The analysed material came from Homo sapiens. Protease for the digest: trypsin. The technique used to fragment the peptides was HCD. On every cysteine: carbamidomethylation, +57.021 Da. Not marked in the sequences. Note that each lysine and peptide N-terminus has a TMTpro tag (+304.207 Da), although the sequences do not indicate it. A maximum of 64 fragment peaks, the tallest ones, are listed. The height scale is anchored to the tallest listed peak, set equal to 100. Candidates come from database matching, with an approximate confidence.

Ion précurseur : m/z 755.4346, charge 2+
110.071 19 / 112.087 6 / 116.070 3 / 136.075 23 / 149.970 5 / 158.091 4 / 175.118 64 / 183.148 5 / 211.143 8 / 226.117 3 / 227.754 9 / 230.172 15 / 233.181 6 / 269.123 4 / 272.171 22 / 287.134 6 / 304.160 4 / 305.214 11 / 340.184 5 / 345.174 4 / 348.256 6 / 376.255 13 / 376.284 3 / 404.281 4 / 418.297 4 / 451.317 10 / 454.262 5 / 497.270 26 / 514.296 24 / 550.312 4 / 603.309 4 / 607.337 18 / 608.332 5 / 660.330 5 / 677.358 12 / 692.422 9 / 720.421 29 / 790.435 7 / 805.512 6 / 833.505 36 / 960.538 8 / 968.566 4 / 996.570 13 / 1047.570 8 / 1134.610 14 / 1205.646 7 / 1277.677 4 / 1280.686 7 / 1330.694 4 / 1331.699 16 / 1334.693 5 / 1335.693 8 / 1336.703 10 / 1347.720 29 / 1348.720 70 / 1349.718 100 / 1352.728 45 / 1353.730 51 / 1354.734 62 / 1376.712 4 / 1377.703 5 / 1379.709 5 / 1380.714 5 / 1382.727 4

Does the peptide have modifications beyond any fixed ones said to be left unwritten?
No, none.

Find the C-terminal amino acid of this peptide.
R, that is, arginine.

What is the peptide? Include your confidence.
ASSGLLYPLER [99%]

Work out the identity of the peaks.
y(1) = 175.118; y(2) = 304.160; y(4) = 514.296; y(5) = 677.358; y(6) = 790.435; y(8) = 960.538; y(9) = 1047.570; y(10) = 1134.610; b(1) = 376.255; b(3) = 550.312; b(4) = 607.337; b(5) = 720.421; b(6) = 833.505; b(7) = 996.570; y(1)-NH3 = 158.091; y(2)-NH3 = 287.134; y(4)-NH3 = 497.270; y(5)-NH3 = 660.330; a(1) = 348.256; a(5) = 692.422; a(6) = 805.512; a(7) = 968.566; internal-PLE = 340.184; internal-SSGL = 345.174; imm(R-NH3) = 112.087; imm(Y) = 136.075; whole tag = 305.214

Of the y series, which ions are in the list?
y1, y2, y4, y5, y6, y8, y9 and y10.

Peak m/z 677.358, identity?
The peak at m/z 677.358 comes from y(5), that is, the last 5 residues (YPLER), charge 1+.